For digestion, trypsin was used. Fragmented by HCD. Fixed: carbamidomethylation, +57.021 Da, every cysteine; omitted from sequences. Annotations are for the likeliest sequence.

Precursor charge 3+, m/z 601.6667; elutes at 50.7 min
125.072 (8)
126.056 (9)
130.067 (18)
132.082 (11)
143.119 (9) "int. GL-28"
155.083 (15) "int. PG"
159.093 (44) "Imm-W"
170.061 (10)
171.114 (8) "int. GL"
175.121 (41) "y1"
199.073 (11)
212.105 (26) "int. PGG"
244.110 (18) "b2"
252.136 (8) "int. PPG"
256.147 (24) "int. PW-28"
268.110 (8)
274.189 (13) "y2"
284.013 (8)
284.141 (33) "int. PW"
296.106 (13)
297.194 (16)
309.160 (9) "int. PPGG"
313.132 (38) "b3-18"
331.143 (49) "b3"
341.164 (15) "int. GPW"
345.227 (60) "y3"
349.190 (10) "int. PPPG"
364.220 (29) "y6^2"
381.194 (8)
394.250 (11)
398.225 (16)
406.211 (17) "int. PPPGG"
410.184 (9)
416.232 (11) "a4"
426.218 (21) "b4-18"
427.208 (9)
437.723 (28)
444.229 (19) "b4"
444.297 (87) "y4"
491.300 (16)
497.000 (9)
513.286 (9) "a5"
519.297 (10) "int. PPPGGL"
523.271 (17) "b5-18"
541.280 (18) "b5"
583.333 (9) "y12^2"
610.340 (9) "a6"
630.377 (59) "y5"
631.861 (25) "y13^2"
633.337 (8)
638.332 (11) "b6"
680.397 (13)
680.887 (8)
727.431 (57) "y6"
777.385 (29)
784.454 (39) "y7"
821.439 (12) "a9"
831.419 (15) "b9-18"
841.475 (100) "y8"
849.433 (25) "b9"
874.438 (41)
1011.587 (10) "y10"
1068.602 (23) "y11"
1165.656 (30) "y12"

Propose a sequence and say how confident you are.
1. WGSLPPPGGLGGPWVAVR, 0.99

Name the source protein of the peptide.
Probable N-acetyltransferase 14 (NAT14, Q8WUY8), residues 85 to 102.

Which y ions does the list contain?
y1, y2, y3, y4, y5, y6, y7, y8, y10, y11, y12 and y13.